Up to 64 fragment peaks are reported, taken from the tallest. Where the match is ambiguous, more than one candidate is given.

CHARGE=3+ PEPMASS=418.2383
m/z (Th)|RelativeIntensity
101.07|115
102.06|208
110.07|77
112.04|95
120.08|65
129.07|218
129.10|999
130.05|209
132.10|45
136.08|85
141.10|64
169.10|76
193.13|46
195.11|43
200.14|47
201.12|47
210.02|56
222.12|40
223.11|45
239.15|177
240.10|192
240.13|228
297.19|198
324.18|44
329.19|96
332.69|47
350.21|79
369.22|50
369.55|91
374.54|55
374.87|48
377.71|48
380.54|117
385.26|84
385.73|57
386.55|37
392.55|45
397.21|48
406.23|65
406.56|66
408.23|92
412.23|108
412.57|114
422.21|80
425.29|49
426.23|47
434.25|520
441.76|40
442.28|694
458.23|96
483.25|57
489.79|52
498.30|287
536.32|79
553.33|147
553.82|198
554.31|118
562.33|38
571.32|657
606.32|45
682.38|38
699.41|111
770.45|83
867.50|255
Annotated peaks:
442.28: y4
571.32: y5
434.25: y8^2
498.30: y9^2
867.50: y8
130.05: b1
102.06: a1
553.82: y10-NH3^2
297.19: internal KPA
240.10: b2-H2O
553.33: y10-H2O^2
101.07: imm(Q)
412.57: precursor-NH3^3
699.41: y6
412.23: precursor-H2O^3
385.26: y3
770.45: y7
350.21: y6^2
169.10: internal PA
141.10: internal PA-CO
385.73: y7^2
483.25: b4
489.79: y9-NH3^2
425.29: internal KPAK
397.21: b7-H2O^2
332.69: b6-H2O^2
200.14: internal AK
426.23: internal PAKE
193.13: y3^2
132.10: y1
562.33: y10^2
682.38: b6
Rank 1: [Acetyl]-SQKPAKEGPRL [0.99]
Modifications: acetylation on the N-terminus
Precursor error: -0.4 ppm
Source protein: Myelin-associated oligodendrocyte basic protein (MOBP, Q13875)
Location: 2-12
Observed mass: 1251.693 Da
Residues the ladder does not order: P9-R10

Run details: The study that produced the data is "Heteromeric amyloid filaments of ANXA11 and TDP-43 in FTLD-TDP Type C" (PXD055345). Sampled organism(s): Homo sapiens. Recorded for this sample: material: prefrontal cortex, sarkosyl-insoluble filament extract; clinical group: FTLD-TDP type C; extract: sarkosyl-insoluble, chymotrypsin digest; fraction: 1. The peptides result from digestion with chymotrypsin. Spectra were recorded on Q Exactive Plus using HCD fragmentation.